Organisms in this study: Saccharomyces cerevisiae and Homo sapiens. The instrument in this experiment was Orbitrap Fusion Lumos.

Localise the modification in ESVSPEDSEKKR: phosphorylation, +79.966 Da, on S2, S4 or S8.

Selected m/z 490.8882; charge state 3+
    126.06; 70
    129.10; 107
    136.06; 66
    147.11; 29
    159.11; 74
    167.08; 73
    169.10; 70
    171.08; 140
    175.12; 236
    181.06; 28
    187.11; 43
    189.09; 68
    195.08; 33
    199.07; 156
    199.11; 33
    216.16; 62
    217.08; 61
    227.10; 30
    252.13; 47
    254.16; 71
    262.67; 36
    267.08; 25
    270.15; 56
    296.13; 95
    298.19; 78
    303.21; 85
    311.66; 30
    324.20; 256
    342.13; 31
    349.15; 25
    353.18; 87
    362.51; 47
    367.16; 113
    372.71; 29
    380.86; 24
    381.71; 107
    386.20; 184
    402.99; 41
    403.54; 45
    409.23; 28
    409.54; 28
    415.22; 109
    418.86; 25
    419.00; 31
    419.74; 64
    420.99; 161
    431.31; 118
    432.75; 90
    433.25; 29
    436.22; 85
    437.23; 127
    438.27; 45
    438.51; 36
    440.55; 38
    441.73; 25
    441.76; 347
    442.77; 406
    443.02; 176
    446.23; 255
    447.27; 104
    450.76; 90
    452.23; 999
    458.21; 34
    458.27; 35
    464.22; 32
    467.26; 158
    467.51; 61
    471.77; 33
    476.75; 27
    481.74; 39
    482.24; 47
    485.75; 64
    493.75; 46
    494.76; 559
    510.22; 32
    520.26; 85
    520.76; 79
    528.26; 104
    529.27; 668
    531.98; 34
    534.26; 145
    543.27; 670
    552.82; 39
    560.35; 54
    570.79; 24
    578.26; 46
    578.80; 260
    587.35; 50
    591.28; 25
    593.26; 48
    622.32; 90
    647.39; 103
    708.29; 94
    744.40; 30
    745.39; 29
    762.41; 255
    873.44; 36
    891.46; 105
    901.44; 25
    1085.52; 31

S4 is the site: ESVS[Phospho]PEDSEKKR. The evidence from b2 at 217.08 and y9++ at 578.26 fits S4 and not S2. What is seen for y5++ at 324.20, y8++ at 494.76 and y6 at 762.41 fits S4 and does not fit S8.

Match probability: 0.99
Assigned peaks:
m/z 175.12: y1 +R
m/z 303.21: y2 +K
m/z 431.31: y3 +K
m/z 216.16: y3++
m/z 560.35: y4 +E
m/z 647.39: y5 +S
m/z 324.20: y5++
m/z 762.41: y6 +D
m/z 381.71: y6++
m/z 891.46: y7 +E
m/z 494.76: y8++ +P
m/z 578.26: y9++ +S[Phospho]
m/z 418.86: y10+++ +V
m/z 217.08: b2 +ES
m/z 744.40: y6-H2O
m/z 745.39: y6-NH3
m/z 372.71: y6-H2O++
m/z 873.44: y7-H2O
m/z 437.23: y7-H2O++
m/z 485.75: y8-H2O++
m/z 529.27: y9-H3PO4++
m/z 578.80: y10-H3PO4++
m/z 622.32: y11-H3PO4++
m/z 199.07: b2-H2O
m/z 189.09: a2
m/z 342.13: PED internal